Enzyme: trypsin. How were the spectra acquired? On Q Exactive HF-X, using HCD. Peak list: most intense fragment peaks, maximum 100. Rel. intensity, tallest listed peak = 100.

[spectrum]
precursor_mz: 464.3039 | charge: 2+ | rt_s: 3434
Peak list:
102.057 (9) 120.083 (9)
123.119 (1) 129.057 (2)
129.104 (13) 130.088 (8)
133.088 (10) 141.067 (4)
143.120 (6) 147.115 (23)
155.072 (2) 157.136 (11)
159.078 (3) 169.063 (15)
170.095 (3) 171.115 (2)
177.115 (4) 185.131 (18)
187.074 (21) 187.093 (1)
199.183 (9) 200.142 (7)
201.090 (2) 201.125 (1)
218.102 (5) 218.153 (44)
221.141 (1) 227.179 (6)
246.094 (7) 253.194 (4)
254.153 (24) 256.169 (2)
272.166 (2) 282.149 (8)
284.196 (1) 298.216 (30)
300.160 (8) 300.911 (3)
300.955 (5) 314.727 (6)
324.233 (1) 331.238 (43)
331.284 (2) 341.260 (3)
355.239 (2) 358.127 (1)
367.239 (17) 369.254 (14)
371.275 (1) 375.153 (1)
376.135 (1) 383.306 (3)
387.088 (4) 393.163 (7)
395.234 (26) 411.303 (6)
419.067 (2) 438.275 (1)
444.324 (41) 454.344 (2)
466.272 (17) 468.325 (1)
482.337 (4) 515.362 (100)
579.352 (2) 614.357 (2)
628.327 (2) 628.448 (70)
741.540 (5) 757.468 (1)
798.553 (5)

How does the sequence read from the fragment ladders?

The 2+ precursor ion, m/z 464.3039, has neutral mass 926.593 Da.

y-ion ladder, read starting at the C-terminus, from H2O plus a proton (19.018):
y1 147.115: +128.097 = K
y2 218.153: +71.038 = A
y3 331.238: +113.085 = L/I
y4 444.324: +113.086 = L/I
y5 515.362: +71.038 = A
y6 628.448: +113.086 = L/I
y7 741.540: +113.092 = L/I
y8 798.553: +57.013 = G
Whole peptide (MH+) minus the last y ion: 129.05 = E

b ladder (N-terminus first), start = proton (1.007):
b ion 187.074: +186.067 = perhaps W, or A + D, or E + G (order unknown)
b ion 300.160: +113.086 = L/I

For the matched peptide, EGILAILAK, the calculated mass is 926.580 Da. Note that the steps do not separate L from I.

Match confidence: near certain
Matched peaks: [(515.362, "y5"), (628.448, "y6"), (218.153, "y2"), (331.238, "y3"), (444.324, "y4"), (298.216, "int ILA"), (395.234, "b4-H2O"), (147.115, "y1"), (187.074, "b2"), (185.131, "int LA"), (466.272, "b5-H2O"), (169.063, "b2-H2O"), (369.254, "int AILA"), (129.104, "y1-H2O"), (157.136, "int LA-CO"), (199.183, "int IL-CO"), (102.057, "a1"), (130.088, "y1-NH3"), (282.149, "b3-H2O"), (300.160, "b3"), (200.142, "y2-H2O"), (227.179, "int IL"), (411.303, "int ILAI"), (143.120, "int GI-CO"), (314.727, "y6++"), (798.553, "y8"), (741.540, "y7"), (159.078, "a2"), (171.115, "int GI"), (272.166, "a3"), (579.352, "b6-H2O"), (355.239, "int GILA"), (201.125, "y2-NH3")]